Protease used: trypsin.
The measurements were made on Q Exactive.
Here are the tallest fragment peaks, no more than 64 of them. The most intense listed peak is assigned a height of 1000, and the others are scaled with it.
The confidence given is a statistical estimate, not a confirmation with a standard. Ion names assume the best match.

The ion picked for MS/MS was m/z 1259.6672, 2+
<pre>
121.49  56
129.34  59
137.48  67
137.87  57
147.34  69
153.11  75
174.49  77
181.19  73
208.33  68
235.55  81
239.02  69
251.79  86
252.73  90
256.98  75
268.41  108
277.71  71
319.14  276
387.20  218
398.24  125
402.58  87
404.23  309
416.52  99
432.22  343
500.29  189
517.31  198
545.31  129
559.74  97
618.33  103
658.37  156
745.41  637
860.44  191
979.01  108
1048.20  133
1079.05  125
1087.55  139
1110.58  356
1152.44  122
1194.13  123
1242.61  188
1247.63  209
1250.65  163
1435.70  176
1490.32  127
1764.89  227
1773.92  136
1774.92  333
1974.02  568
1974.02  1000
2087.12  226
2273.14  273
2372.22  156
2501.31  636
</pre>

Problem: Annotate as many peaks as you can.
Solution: 658.37 y6, 745.41 y7 +S, 860.44 y8 +D, 1110.58 y10 +HI, 1247.63 y11 +H, 1435.70 y13 +ST, 1974.02 y18, 2087.12 y19 +I, 319.14 b3 +FNG, 432.22 b4 +I, 545.31 b5 +I, 1773.92 b16, 1087.55 b20 2+, 2273.14 b21 +V, 2372.22 b22 +V, 979.01 y18-NH3 2+, 404.23 a4, 517.31 a5, 1250.65 parent-H2O 2+, 398.24 NGII internal

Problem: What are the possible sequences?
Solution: FNGIIPISQLSTHHIDSPSEVVK
Est. probability: 99%

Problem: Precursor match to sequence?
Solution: Calc. m/z 1259.6686, error -1.1 ppm.

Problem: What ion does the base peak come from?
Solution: m/z 1974.02, ion y18, the last 18 residues (PISQLSTHHIDSPSEVVK), charge 1+.